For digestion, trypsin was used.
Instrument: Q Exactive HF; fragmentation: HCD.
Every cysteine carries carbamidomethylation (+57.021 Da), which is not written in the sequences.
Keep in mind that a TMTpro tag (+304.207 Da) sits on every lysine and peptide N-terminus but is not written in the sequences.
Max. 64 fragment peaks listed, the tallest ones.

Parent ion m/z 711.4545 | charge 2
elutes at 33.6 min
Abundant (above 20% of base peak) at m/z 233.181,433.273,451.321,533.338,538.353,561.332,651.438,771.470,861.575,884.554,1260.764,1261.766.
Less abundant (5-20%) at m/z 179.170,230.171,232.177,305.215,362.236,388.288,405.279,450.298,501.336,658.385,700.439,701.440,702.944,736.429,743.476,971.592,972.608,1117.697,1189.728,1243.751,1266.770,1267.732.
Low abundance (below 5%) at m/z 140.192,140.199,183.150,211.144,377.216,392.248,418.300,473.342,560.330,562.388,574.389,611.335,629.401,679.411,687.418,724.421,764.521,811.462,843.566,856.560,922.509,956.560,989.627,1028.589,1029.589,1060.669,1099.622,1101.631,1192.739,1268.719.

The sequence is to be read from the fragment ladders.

Neutral precursor mass: 1420.894 Da, from m/z 711.4545 at charge 2+.

y series, C-terminal end first, starting from the mass of water plus a proton (19.018):
y1 451.321: +432.303 = K(+304.21)
y2 538.353: +87.032 = S
y3 651.438: +113.085 = L/I
y4 764.521: +113.083 = L/I
y5 861.575: +97.054 = P
y6 989.627: +128.052 = Q
y7 1060.669: +71.042 = A
The last y ion falls 361.23 short of MH+, which corresponds to G with the terminal +304.21

Beginning at a proton (1.007), read the b ions from the N-terminus:
b1 362.236: +361.229 = G with the terminal +304.21
b2 433.273: +71.037 = A
b3 561.332: +128.059 = Q
b4 658.385: +97.053 = P
b5 771.470: +113.085 = L/I
b6 884.554: +113.084 = L/I
b7 971.592: +87.038 = S
Step from the last b ion to MH+ less water: 432.30 = K(+304.21)

The match is the peptide GAQPILSK. Its calculated mass is 1420.890 Da. The mass differences alone cannot distinguish L from I.

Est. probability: 0.99
Assignments:
183.150: int(PI-CO)
211.144: int(PI)
305.215: whole tag
362.236: b1
405.279: a2
433.273: b2
451.321: y1
533.338: a3
538.353: y2
561.332: b3
651.438: y3
658.385: b4
702.944: precursor-NH3^2
743.476: a5
764.521: y4
771.470: b5
843.566: y5-H2O
856.560: a6
861.575: y5
884.554: b6
971.592: b7
972.608: y6-NH3
989.627: y6
1060.669: y7